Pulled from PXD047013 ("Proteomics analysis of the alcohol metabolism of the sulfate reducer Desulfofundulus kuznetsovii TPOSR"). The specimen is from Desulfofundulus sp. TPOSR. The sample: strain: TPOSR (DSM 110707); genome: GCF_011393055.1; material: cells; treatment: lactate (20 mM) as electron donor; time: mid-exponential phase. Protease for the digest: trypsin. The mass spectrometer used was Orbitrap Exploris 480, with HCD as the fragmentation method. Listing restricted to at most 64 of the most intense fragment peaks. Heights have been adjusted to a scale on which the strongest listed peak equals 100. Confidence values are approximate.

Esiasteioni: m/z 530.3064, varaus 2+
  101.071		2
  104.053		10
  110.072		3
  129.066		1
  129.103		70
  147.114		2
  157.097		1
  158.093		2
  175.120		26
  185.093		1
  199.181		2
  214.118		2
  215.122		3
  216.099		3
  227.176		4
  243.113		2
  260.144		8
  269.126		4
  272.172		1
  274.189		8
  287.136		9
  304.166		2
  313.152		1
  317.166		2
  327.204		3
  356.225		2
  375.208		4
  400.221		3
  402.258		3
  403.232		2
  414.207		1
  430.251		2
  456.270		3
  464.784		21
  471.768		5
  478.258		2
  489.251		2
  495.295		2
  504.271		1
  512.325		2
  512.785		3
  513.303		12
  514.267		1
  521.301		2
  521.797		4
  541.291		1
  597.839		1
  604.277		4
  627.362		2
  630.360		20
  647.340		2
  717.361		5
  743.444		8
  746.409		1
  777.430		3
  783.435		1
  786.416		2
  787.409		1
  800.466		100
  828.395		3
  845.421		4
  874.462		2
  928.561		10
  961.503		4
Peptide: MKGIVQEVR (prob. 50%); or MKGLVQEVR (prob. 50%)
I/L variants: identical fragment masses.
Measured neutral mass: 1058.598 Da
Fragment ions, taking the likeliest candidate: imm Q = 101.07, imm M = 104.05, y(1)-17 = 158.09, y(1) = 175.12, b(2) = 260.14, y(2) = 274.19, b(3) = 317.17, a(4) = 402.26, y(3) = 403.23, b(4) = 430.25, y(8)-17^2 = 456.27, y(8)^2 = 464.78, y(4)-17 = 514.27, precursor-18^2 = 521.30, precursor-17^2 = 521.80, y(5) = 630.36, y(6) = 743.44, y(7)-17 = 783.44, b(7) = 786.42, y(7) = 800.47, y(8) = 928.56